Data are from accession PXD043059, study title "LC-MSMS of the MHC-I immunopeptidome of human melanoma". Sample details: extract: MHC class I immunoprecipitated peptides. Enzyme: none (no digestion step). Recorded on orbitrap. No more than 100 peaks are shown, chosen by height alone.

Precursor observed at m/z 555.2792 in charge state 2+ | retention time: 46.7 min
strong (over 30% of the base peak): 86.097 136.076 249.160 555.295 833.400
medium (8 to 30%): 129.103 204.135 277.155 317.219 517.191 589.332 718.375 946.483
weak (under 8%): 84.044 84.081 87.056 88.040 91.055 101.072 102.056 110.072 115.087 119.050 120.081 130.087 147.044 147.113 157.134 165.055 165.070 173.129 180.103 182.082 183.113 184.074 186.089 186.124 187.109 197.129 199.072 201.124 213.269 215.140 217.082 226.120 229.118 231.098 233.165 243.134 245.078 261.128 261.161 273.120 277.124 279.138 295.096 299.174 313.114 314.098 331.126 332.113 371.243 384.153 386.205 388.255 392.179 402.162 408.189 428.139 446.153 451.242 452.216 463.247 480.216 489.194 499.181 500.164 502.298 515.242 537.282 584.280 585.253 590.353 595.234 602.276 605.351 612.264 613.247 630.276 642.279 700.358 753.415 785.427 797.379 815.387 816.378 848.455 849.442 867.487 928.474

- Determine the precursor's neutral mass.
  The value is 1108.544 Da, the product of (m/z − 1.00728) and 2.

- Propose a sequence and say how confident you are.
  YLDESNALGK
Assignment confidence: 99%

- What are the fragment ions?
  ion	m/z
Imm-E-H2O	84.044
Imm-K-NH3	84.081
Imm-L/I	86.097
Imm-N	87.056
Imm-D	88.040
Imm-E	102.056
y(1)-H2O+	129.103
y(1)-NH3+	130.087
Imm-Y	136.076
y(1)+	147.113
NA internal	186.089
y(2)-H2O+	186.124
y(2)-NH3+	187.109
ES-H2O internal	199.072
LD-CO internal	201.124
y(2)+	204.135
ES internal	217.082
LD internal	229.118
DE internal	245.078
a(2)+	249.160
SNA internal	273.120
b(2)+	277.155
NAL internal	299.174
ESN-H2O internal	313.114
y(3)+	317.219
ESN internal	331.126
SNAL internal	386.205
y(4)+	388.255
b(3)+	392.179
ESNA internal	402.162
DESN internal	446.153
y(5)+	502.298
y(6)+	589.332
y(7)-H2O+	700.358
y(7)+	718.375
y(8)-H2O+	815.387
y(8)-NH3+	816.378
y(8)+	833.400
y(9)-H2O+	928.474
y(9)+	946.483

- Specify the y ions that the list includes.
  y1, y2, y3, y4, y5, y6, y7, y8 and y9.

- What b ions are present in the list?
  b2 and b3.

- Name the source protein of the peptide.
  General transcription factor IIH subunit 5 (GTF2H5, Q6ZYL4), residues 22 to 31.

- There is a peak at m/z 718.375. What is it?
  The peak at m/z 718.375 is assigned to y(7)+, which represents the last 7 residues (ESNALGK), charge 1+.